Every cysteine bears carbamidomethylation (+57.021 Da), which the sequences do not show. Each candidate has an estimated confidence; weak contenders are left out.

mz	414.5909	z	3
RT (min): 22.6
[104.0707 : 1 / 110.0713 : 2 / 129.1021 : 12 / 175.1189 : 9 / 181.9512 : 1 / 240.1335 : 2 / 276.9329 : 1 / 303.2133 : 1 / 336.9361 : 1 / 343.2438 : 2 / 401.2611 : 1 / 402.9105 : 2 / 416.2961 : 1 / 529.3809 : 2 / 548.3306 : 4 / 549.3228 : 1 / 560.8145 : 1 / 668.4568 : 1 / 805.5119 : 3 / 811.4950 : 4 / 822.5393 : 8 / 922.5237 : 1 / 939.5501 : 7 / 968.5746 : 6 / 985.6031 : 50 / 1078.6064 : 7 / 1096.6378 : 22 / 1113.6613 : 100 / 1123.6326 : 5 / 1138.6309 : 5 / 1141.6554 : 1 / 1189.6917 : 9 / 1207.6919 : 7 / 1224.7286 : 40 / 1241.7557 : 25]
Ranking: {"KQYHRILKR": "firm, 99%"}
Intensity explained: 70% | Bonds covered: 8 of 8 | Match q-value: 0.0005 | Protein's organism: Homo sapiens | Order not shown by the fragments: none
Matched peaks: 110.0713 imm(H); 175.1189 y1; 240.1335 b2-17; 303.2133 y2; 343.2438 y5^2; 416.2961 y3; 529.3809 y4; 668.4568 y5-17; 805.5119 y6-17; 822.5393 y6; 922.5237 b7-17; 939.5501 b7; 968.5746 y7-17; 985.6031 y7; 1096.6378 y8-17; 1113.6613 y8; 1241.7557 precursor

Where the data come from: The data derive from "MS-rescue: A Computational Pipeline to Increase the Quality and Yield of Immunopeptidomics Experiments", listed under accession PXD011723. Taxonomy: Homo sapiens. Which protease was used? None; the peptides were measured undigested. The instrument used was Orbitrap Fusion Lumos.